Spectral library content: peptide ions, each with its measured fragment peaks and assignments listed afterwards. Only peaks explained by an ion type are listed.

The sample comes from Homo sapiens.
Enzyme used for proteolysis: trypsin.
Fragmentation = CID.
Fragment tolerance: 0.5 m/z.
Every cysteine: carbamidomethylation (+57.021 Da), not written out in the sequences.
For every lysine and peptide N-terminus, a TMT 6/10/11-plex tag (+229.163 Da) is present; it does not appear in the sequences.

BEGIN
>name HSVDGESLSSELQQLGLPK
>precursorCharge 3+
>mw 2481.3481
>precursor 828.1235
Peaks
1005.83(1.00) "b17++"
920.77(0.43) "b15++"
473.38(0.40) "y2"
1006.48(0.28) "y17-H2O++ or y17-NH3++"
949.25(0.20) "b16++"
643.44(0.14) "y4"
864.21(0.13) "b14++"
474.37(0.09) "y2 iso1"
644.43(0.05) "y4 iso1"
800.12(0.04) "b13++"
756.54(0.03) "y5"
586.46(0.03) "y3"
736.05(0.02) "b12++"
757.52(0.01) "y5 iso1"
END
Reliability: 99%

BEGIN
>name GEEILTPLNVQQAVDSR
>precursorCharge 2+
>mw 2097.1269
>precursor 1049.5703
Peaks
1226.68(1.00) "y11"
872.52(0.51) "b6"
1227.69(0.47) "y11 iso1"
771.47(0.46) "b5"
1837.15(0.35) "b15"
1327.74(0.34) "y12"
545.21(0.33) "b3"
658.38(0.31) "b4"
1440.80(0.24) "y13"
854.50(0.23) "b6-H2O"
1328.81(0.19) "y12 iso1"
1838.07(0.19) "b15 iso1"
1040.86(0.17) "parent-H2O++"
873.42(0.15) "b6 iso1"
1016.72(0.14) "y9"
1441.85(0.14) "y13 iso1"
1017.71(0.11) "y9 iso1"
1553.90(0.11) "y14"
1196.73(0.09) "b9"
517.36(0.09) "a3"
772.45(0.08) "b5 iso1"
1295.82(0.08) "b10"
630.46(0.07) "a4"
1554.92(0.07) "y14 iso1"
659.33(0.07) "b4 iso1"
416.42(0.06) "b2"
844.47(0.06) "a6"
1209.64(0.06) "y11-NH3"
1296.98(0.06) "b10 iso1"
1423.96(0.06) "b11"
855.62(0.05) "b6-H2O iso1"
1683.05(0.05) "y15"
END
Reliability: 99%

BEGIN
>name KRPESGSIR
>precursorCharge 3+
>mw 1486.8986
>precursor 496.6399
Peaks
657.21(1.00) "b8++"
600.96(0.95) "b7++"
485.30(0.93) "b4++"
592.17(0.39) "b7-H2O++"
519.38(0.35) "y5"
745.40(0.32) "y7"
372.43(0.28) "b2++"
648.60(0.26) "b8-H2O++ or y6"
175.18(0.23) "y1"
746.36(0.15) "y7 iso1"
520.41(0.11) "y5 iso1"
END
Reliability: 98%

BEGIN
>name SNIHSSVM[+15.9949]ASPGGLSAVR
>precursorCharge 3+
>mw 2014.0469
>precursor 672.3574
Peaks
756.43(1.00) "y8"
630.53(0.54) "b10++"
551.44(0.51) "b8++"
757.42(0.44) "y8 iso1"
587.08(0.42) "b9++"
843.47(0.32) "y9"
914.50(0.32) "y10"
666.52(0.31) "parent-H2O+++"
1061.60(0.21) "y11"
915.58(0.17) "y10 iso1"
844.50(0.17) "y9 iso1"
477.91(0.16) "b7++"
544.38(0.16) "b3"
681.46(0.15) "b4"
341.30(0.14) "b4++"
428.28(0.13) "b6++"
1062.59(0.13) "y11 iso1"
384.84(0.10) "b5++"
921.12(0.09) "b17++"
663.44(0.07) "b4-H2O"
954.60(0.06) "b7"
736.10(0.06) "b13++"
378.92(0.05) "y8++"
1247.72(0.05) "y13"
END
Reliability: 99%

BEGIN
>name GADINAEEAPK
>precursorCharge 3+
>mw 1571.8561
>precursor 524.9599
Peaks
550.90(1.00) "b9++ or y8++"
473.37(0.61) "y2"
515.22(0.52) "b8++"
474.38(0.16) "y2 iso1"
376.30(0.12) "y1"
450.72(0.09) "b7++"
544.35(0.09) "y3"
771.44(0.06) "b6"
673.42(0.03) "y4"
386.35(0.03) "b6++"
END
Reliability: 99%